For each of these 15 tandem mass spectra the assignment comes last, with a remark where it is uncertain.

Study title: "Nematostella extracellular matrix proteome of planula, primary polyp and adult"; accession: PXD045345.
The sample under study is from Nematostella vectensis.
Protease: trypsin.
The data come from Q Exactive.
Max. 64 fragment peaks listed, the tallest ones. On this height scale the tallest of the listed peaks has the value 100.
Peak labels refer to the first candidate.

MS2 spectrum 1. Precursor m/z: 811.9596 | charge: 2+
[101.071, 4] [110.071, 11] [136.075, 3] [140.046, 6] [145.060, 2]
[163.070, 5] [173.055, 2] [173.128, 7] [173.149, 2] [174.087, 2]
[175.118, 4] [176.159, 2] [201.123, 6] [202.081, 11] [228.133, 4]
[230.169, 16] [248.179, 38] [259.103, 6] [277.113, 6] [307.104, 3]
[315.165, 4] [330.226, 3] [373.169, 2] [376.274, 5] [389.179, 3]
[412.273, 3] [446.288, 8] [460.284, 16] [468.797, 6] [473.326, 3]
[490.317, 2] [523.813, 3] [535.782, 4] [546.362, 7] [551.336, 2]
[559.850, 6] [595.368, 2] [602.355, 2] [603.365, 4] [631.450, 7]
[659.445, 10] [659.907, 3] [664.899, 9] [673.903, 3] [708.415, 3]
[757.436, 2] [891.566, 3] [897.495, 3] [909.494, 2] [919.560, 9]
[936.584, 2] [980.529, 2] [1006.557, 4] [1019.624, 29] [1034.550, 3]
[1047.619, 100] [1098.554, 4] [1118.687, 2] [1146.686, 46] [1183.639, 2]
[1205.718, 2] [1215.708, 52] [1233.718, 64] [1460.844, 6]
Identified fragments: no assignments
Candidates: no reliable match

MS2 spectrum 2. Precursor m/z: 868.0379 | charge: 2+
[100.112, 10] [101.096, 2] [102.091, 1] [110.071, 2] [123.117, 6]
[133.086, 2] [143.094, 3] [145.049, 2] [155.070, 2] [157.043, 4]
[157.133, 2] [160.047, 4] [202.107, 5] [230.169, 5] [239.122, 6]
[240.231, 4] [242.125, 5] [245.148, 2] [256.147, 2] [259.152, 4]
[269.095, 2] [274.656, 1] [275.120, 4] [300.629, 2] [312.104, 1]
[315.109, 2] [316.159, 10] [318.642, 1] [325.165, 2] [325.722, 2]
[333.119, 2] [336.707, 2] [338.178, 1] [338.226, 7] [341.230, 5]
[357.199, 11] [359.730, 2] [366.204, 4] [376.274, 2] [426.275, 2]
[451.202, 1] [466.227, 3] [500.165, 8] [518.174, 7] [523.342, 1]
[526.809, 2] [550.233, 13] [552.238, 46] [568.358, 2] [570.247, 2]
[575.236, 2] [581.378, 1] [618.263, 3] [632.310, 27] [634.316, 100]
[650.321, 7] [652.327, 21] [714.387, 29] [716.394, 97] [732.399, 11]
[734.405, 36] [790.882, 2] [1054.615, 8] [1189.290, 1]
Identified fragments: no assignments
Candidates: no confident match

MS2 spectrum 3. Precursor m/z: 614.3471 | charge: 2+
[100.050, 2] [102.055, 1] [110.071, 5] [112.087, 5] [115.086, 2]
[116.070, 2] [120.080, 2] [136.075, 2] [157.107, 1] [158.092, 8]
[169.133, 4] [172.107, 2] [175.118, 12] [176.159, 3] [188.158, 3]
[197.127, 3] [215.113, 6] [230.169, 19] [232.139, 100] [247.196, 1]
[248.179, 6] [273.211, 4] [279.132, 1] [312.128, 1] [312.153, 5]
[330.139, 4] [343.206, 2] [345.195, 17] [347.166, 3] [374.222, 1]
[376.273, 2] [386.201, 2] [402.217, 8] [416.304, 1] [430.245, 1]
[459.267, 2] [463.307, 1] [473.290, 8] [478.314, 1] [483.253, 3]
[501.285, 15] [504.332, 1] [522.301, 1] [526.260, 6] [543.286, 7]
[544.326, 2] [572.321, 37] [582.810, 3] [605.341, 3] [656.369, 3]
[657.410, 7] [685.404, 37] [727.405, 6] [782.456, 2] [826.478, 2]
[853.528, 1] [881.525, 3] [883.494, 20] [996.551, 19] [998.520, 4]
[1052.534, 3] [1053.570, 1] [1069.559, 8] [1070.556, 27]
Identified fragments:
E immonium	102.06
R-NH3 immonium	112.09
y1-H2O	157.11
y1-NH3	158.09
int(PV-CO)	169.13
y1	175.12
int(PV)	197.13
y2-NH3	215.11
cleaved tag	230.17
y2	232.14
int(PVD)	312.15
y3-NH3	330.14
y3	347.17
y5-NH3	526.26
y5	543.29
a3	544.33
b3	572.32
p-H2O^2	605.34
y6	656.37
a4	657.41
b4	685.40
b5	782.46
a6	853.53
b6	881.53
b7	996.55
b8	1053.57
Candidates:
- (+229.16)-VNELPVDGR - 0.85
Cleavages seen: 6 of 8
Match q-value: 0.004
Species: Nematostella vectensis
Stretches of unproven order: V1-E3

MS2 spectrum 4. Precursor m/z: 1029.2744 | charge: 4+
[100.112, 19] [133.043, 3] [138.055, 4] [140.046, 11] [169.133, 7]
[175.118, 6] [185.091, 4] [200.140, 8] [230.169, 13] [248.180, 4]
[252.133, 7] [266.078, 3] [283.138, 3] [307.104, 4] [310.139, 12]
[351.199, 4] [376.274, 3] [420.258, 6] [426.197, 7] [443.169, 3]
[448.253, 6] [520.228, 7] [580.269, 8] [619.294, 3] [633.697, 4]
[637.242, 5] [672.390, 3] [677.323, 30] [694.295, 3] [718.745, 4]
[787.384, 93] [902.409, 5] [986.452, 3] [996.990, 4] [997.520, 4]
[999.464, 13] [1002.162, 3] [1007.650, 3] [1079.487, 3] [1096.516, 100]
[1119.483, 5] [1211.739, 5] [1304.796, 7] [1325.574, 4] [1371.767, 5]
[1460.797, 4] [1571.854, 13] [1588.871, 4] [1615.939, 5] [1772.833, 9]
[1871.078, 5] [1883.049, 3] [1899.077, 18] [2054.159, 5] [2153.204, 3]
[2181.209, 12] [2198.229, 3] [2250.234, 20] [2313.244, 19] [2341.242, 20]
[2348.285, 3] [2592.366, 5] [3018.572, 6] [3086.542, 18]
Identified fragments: no assignments
Candidates: no confident match

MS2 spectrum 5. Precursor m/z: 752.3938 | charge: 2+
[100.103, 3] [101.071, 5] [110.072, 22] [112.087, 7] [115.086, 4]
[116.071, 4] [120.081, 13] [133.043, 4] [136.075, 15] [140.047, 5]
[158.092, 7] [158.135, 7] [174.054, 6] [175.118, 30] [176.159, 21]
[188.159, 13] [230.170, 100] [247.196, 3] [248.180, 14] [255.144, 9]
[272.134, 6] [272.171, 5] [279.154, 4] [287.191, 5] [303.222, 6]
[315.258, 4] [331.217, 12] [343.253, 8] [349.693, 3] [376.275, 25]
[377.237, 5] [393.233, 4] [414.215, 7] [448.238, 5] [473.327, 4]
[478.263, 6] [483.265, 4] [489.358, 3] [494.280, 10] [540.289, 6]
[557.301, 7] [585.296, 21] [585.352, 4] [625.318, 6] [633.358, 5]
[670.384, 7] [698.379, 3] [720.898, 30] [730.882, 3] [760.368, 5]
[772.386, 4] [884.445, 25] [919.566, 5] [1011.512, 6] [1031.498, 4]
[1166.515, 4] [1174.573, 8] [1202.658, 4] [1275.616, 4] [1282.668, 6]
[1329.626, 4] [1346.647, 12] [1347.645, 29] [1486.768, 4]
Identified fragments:
R-NH3 immonium	112.09
F immonium	120.08
Y immonium	136.08
y1-NH3	158.09
y1	175.12
cleaved tag	230.17
y2-NH3	272.13
a1	303.22
b1	331.22
b2	494.28
b3	625.32
b4	772.39
b7	1031.50
Candidates:
- (+229.16)-TYMFSTAIANR - 0.85
Cleavages seen: 6 of 10
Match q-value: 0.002
Species: Nematostella vectensis
Stretches of unproven order: S5-A7, I8-N10

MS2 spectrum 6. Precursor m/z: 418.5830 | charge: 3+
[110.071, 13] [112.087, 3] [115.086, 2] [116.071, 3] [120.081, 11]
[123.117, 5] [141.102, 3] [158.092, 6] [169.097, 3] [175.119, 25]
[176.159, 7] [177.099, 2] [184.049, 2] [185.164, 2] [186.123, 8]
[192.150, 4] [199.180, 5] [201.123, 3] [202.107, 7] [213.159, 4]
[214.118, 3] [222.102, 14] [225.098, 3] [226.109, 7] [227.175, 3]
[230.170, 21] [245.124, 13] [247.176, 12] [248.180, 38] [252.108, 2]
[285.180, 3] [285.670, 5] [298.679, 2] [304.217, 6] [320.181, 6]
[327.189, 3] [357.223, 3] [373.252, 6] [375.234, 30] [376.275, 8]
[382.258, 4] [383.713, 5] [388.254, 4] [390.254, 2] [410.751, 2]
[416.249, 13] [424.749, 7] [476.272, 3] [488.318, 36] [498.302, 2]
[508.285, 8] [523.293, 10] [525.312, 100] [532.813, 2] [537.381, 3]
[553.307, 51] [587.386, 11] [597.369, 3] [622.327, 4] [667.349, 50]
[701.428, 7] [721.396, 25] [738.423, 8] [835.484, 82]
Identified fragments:
H immonium	110.07
R-NH3 immonium	112.09
y1-NH3	158.09
y1	175.12
int(VL-CO)	185.16
int(NV-CO)	186.12
int(LI-CO)	199.18
int(IS)	201.12
int(VL)	213.16
int(NV)	214.12
int(LI)	227.18
cleaved tag	230.17
y2-NH3	245.12
int(HN)	252.11
y3-H2O	357.22
y3	375.23
b4^2	383.71
a1	388.25
b1	416.25
y4	488.32
a2	525.31
b2	553.31
y5	587.39
b3	667.35
y6	701.43
Candidates:
- (+229.16)-WHNVLISR - 0.90
Cleavages seen: 6 of 7
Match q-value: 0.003
Species: Nematostella vectensis
Stretches of unproven order: I6-S7

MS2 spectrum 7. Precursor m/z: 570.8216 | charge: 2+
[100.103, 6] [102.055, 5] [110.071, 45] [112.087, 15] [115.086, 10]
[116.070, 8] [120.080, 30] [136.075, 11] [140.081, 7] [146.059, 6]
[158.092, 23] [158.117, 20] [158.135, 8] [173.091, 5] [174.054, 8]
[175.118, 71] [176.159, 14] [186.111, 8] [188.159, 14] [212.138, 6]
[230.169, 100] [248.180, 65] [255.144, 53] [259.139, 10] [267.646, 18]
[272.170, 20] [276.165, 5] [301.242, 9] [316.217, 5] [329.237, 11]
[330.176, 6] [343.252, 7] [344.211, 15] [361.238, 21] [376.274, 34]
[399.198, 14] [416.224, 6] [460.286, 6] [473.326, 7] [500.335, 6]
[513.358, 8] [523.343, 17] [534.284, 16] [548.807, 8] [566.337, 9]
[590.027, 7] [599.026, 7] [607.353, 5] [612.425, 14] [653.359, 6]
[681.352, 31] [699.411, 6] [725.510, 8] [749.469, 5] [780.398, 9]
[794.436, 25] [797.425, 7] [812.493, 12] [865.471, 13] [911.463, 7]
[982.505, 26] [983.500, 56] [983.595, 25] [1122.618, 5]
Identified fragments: no assignments
Candidates: none found

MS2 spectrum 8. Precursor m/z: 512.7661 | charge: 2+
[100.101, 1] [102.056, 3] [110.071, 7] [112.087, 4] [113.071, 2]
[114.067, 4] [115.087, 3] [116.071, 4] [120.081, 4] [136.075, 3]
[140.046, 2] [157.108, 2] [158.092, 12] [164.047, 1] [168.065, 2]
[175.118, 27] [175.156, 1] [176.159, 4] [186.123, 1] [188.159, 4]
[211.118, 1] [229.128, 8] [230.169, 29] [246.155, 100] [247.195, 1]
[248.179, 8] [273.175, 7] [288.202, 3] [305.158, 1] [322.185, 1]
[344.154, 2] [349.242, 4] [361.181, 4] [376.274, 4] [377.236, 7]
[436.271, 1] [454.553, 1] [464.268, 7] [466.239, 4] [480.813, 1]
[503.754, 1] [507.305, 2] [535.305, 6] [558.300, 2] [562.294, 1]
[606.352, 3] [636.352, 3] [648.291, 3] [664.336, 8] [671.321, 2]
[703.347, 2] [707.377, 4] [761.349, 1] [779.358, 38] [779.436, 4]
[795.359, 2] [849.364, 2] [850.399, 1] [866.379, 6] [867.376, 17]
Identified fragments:
E immonium	102.06
R-NH3 immonium	112.09
F immonium	120.08
y1-H2O	157.11
y1-NH3	158.09
y1	175.12
y2-NH3	229.13
cleaved tag	230.17
y2	246.16
y3-NH3	344.15
a1	349.24
y3	361.18
b1	377.24
a2	436.27
b2	464.27
p-H2O^2	503.75
a3	507.31
b3	535.31
y6	648.29
Candidates:
- (+229.16)-FSAEDAR - 0.80

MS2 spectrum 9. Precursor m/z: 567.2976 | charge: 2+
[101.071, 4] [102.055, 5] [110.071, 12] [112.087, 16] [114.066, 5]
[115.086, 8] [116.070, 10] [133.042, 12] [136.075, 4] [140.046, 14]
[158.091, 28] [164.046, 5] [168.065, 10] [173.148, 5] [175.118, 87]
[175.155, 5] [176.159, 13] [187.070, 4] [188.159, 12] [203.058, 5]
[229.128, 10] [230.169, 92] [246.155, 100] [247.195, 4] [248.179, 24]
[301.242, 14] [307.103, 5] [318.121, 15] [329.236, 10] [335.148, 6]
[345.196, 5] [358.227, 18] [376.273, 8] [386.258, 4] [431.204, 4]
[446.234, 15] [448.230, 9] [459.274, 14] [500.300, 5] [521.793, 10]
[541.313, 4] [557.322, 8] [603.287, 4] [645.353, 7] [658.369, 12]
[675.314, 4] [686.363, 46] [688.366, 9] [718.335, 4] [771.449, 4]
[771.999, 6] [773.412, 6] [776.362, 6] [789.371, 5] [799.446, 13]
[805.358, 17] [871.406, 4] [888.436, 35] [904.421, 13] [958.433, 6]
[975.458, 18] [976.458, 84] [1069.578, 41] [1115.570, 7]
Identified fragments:
Q immonium	101.07
R-NH3 immonium	112.09
y1-NH3	158.09
y1	175.12
y2-NH3	229.13
cleaved tag	230.17
y2	246.16
b1	358.23
b2	459.27
b3	645.35
y5	675.31
b4	773.41
y6	776.36
b5-NH3	871.41
b5	888.44
Candidates:
- (+229.16)-QTWQDAR - 0.75

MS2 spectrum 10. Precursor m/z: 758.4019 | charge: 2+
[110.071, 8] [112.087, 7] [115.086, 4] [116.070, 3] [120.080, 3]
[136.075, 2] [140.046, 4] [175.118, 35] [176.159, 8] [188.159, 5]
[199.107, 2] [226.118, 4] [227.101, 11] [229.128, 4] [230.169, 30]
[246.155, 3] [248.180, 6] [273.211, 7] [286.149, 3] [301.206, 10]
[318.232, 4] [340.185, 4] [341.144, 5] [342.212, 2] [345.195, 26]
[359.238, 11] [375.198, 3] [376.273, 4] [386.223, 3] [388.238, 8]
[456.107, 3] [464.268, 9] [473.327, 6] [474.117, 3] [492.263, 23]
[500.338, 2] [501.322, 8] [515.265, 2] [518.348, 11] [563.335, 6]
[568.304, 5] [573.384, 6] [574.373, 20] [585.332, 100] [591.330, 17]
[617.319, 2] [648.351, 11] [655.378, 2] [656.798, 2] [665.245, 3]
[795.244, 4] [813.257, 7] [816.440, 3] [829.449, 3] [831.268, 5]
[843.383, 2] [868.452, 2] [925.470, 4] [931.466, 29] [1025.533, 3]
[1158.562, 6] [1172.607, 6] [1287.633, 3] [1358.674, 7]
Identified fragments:
R-NH3 immonium	112.09
F immonium	120.08
y1	175.12
int(PE-CO)	199.11
int(GPA)	226.12
int(PE)	227.10
y2-NH3	229.13
cleaved tag	230.17
y2	246.16
int(PEI)	340.19
int(GPAD)	341.14
y3-NH3	342.21
b1	345.20
y3	359.24
a2	464.27
b2	492.26
a3	563.34
y5-NH3	568.30
y5	585.33
b3	591.33
b4	648.35
b6	816.44
y8	868.45
y9	925.47
b7	931.47
Candidates:
- (+229.16)-DFVGPADPEIAR - 0.99
Cleavages seen: 9 of 11
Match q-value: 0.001
Species: Nematostella vectensis
Stretches of unproven order: P5-A6, P8-E9

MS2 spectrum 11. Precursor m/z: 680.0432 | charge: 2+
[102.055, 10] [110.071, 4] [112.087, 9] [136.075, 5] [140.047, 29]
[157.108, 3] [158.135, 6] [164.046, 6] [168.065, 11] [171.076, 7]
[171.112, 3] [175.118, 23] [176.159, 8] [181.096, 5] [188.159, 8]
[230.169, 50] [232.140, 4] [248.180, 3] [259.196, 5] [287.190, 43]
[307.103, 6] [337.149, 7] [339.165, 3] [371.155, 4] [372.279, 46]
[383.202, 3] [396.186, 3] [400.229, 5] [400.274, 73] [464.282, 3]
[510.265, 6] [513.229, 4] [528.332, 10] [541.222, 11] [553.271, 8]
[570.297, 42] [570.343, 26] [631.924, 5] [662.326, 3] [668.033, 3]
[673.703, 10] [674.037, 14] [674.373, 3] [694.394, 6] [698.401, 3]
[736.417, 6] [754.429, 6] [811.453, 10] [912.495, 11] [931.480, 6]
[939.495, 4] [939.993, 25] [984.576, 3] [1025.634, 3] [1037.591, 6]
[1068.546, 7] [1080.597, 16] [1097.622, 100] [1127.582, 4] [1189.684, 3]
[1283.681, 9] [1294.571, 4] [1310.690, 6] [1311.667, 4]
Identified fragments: no assignments
Candidates: no reliable match

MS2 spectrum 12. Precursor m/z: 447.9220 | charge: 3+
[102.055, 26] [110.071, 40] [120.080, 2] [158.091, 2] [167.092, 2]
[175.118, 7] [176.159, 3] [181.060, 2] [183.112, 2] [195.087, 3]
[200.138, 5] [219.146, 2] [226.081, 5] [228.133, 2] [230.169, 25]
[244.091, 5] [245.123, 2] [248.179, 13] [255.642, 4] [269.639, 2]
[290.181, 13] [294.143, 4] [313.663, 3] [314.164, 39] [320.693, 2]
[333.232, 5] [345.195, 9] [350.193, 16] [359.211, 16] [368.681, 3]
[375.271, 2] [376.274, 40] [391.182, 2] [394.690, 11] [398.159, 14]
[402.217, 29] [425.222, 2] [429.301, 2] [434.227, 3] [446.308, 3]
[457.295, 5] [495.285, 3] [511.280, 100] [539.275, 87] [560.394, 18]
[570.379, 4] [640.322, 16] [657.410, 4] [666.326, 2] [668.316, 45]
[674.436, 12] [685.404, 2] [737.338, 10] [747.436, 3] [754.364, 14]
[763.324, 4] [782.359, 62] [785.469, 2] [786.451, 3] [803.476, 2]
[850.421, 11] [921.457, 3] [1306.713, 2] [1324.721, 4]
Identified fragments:
E immonium	102.06
H immonium	110.07
int(GH-CO)	167.09
int(GH)	195.09
int(NL-CO)	200.14
int(EN-H2O)	226.08
int(NL)	228.13
cleaved tag	230.17
int(EN)	244.09
b1	345.20
y1	376.27
b2	402.22
y2-H2O	429.30
a3	511.28
b3	539.28
y3	560.39
a4	640.32
y4-NH3	657.41
b4	668.32
y4	674.44
a5	754.36
b5	782.36
y5-H2O	785.47
y5-NH3	786.45
y5	803.48
Candidates:
- (+229.16)-DGHENLAK(+229.16) - 0.95
Cleavages seen: 6 of 7
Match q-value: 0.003
Stretches of unproven order: L6-A7

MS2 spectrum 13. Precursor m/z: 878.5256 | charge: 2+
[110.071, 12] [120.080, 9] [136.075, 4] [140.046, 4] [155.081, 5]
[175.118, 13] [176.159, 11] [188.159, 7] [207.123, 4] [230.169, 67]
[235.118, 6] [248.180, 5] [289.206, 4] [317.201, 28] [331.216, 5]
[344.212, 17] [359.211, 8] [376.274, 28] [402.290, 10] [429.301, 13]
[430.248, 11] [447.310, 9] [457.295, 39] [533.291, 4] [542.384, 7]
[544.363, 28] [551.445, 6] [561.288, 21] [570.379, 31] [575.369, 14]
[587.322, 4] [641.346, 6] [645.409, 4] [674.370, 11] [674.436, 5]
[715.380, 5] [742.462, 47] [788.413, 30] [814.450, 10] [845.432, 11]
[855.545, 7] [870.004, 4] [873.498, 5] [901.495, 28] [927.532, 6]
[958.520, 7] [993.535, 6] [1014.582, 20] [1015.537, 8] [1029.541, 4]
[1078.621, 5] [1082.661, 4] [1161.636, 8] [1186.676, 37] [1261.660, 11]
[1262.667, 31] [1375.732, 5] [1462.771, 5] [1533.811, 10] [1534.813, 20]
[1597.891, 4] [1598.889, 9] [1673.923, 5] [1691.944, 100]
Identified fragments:
cleaved tag	230.17
a1	331.22
b1	359.21
y1	376.27
y2-H2O	429.30
b2	430.25
y2	447.31
a3	533.29
y3	544.36
b3	561.29
y4	645.41
b4	674.37
y5	742.46
b5	788.41
y6	855.55
p-NH3^2	870.00
a6	873.50
b6	901.50
b7	1014.58
y8	1082.66
Candidates:
- (+229.16)-EAMINLLPTPAK(+229.16) - 0.99
Cleavages seen: 11 of 11
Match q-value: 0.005
Species: Nematostella vectensis
Stretches of unproven order: none

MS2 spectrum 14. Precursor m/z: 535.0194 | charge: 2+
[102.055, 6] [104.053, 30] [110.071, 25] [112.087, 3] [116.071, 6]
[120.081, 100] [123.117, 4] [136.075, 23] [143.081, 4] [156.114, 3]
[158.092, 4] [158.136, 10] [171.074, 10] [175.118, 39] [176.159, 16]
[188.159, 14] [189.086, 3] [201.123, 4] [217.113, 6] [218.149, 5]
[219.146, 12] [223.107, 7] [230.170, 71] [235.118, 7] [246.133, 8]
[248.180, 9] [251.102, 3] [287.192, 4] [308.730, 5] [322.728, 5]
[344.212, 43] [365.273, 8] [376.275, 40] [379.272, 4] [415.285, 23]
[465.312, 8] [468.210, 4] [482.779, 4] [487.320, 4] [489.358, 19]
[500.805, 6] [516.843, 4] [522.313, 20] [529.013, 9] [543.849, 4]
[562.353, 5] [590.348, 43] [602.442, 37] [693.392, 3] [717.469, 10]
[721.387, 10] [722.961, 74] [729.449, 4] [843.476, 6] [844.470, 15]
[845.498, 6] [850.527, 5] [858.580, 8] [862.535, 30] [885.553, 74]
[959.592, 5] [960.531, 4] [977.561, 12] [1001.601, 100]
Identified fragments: no assignments
Candidates: no confident match

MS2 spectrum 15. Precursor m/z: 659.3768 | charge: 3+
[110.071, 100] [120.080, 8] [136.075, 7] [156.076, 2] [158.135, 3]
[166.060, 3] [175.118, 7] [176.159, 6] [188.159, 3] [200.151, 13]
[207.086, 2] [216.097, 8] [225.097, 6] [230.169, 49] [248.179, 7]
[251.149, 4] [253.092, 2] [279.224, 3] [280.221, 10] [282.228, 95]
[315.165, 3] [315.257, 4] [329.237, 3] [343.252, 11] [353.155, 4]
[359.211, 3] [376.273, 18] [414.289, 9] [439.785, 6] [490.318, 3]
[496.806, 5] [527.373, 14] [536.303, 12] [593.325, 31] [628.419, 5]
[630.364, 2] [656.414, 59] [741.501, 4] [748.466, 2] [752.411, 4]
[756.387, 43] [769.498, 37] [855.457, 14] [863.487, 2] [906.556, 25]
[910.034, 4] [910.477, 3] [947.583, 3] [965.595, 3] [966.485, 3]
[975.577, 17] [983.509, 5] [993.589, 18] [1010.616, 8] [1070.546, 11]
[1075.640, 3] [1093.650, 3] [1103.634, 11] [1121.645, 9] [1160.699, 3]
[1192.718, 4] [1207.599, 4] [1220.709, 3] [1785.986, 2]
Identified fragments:
H immonium	110.07
Y immonium	136.08
int(HS-H2O)	207.09
int(SQ)	216.10
int(HS)	225.10
cleaved tag	230.17
int(IH)	251.15
int(SQV)	315.17
a1	315.26
b1	343.25
int(HSQ)	353.16
y1	376.27
b2	414.29
b3	527.37
y2	536.30
y3	593.33
a4	628.42
b4	656.41
a5	741.50
y4	756.39
b5	769.50
y5	855.46
b6	906.56
a7	965.60
y6-NH3	966.49
b7-H2O	975.58
y6	983.51
b7	993.59
y7	1070.55
a8	1093.65
b8-H2O	1103.63
b8	1121.65
a9	1192.72
y8	1207.60
b9	1220.71
Candidates:
- (+229.16)-IALEIHSQVYGC(+57.02)K(+229.16) - 0.90
Cleavages seen: 12 of 12
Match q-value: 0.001
Species: Nematostella vectensis
Stretches of unproven order: none